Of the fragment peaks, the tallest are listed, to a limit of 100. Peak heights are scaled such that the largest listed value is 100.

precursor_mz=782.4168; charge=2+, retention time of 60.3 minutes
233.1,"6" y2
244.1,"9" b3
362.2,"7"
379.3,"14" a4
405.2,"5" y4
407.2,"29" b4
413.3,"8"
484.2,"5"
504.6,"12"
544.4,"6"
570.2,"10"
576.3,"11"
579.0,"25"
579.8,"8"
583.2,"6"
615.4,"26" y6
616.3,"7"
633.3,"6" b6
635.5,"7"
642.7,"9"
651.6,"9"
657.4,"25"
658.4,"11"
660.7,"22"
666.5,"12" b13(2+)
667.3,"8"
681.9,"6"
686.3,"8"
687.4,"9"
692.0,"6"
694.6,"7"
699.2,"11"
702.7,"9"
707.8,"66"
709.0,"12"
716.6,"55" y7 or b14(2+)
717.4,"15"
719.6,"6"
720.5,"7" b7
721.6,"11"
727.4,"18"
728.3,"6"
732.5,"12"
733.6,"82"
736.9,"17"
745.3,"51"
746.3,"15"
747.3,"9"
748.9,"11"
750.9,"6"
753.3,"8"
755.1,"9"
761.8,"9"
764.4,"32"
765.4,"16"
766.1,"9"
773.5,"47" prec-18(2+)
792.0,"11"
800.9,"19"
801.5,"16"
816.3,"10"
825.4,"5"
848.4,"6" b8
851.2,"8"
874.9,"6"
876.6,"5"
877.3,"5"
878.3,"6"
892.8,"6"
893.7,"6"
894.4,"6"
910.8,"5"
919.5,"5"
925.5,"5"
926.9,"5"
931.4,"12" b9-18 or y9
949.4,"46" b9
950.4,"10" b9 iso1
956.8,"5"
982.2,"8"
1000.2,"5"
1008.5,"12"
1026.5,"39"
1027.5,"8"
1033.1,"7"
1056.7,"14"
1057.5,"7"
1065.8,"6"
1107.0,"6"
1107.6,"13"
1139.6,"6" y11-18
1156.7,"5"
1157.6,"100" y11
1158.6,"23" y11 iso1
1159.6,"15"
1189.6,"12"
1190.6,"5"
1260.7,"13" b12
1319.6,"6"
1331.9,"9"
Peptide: TAAYPESKTPLTATL
Estimated confidence: 0.99
Modifications: none; Elemental formula: C70H114N16O24; Share of listed intensity explained: 31%; Bonds covered: 9 of 14; Protein match: Immunoglobulin heavy constant alpha 1 (IGHA1, P01876); Precursor neutral mass: 1562.819 Da; Order not shown by the fragments: T1-A3, P5-E6, P10-L11, T14-L15

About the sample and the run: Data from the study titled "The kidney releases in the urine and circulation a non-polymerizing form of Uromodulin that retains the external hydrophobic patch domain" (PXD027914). Sample origin: Homo sapiens. Conditions of this sample: method: Orbitrap Fusion Lumos, chymotrypsin digest, CID. Peptides were produced with chymotrypsin as the protease. Fragmentation method: CID. Low-resolution MS/MS; allow 0.5 m/z on fragment masses.